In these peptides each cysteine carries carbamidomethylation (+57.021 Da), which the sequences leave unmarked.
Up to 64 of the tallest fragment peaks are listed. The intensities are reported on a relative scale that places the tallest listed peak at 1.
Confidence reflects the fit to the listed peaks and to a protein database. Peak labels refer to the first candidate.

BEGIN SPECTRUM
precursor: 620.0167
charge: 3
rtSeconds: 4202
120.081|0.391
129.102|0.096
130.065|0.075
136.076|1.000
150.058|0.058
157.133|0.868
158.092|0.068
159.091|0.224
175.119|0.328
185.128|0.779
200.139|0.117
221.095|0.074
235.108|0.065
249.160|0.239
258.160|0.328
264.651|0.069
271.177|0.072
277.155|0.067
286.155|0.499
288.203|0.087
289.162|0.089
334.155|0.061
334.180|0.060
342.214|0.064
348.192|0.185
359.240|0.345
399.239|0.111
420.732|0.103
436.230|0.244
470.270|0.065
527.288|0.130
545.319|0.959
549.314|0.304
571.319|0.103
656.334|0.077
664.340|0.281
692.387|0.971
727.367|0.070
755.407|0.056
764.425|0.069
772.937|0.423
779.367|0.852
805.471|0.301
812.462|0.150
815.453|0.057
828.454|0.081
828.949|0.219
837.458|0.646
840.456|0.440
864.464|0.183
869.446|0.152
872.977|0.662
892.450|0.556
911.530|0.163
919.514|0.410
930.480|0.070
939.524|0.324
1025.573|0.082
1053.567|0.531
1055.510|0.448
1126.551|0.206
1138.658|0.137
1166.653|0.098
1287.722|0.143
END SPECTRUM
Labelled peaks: 175.12 -> y1, 288.20 -> y2, 359.24 -> y3, 545.32 -> y4, 692.39 -> y5, 805.47 -> y6, 919.51 -> y7, 1287.72 -> y11, 772.94 -> y13++, 837.46 -> y14++, 872.98 -> y15++, 185.13 -> b2, 571.32 -> b5, 840.46 -> b8, 420.73 -> b8++, 939.52 -> b9, 470.27 -> b9++, 1053.57 -> b10, 527.29 -> b10++, 1166.65 -> b11, 158.09 -> y1-NH3, 271.18 -> y2-NH3, 342.21 -> y3-NH3, 264.65 -> y4-NH3++, 764.43 -> y13-NH3++, 828.45 -> y14-H2O++, 828.95 -> y14-NH3++, 864.46 -> y15-NH3++, 277.16 -> b5-H2O++, 157.13 -> a2, 812.46 -> a8, 911.53 -> a9, 1025.57 -> a10, 1138.66 -> a11, 334.16 -> internal FW, 120.08 -> imm(F), 159.09 -> imm(W)
Likeliest peptide: LAETRPTAVNLFWALR (high)
Modifications: none
Calculated monoisotopic mass: 1857.0261 Da
Matched intensity: 63%
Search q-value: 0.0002
Residues the ladder does not order: T4-R5, P6-A8
Probably co-isolated: LAYLDDIFGGR, charge 2, m/z 620.32; its peaks: 289.16 -> y3, 348.19 -> b3, 436.23 -> y4, 549.31 -> y5, 664.34 -> y6, 779.37 -> y7, 892.45 -> y8, 1055.51 -> y9, 1126.55 -> y10

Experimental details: Digestion: trypsin. Instrument = Orbitrap Exploris 480; fragmentation = HCD.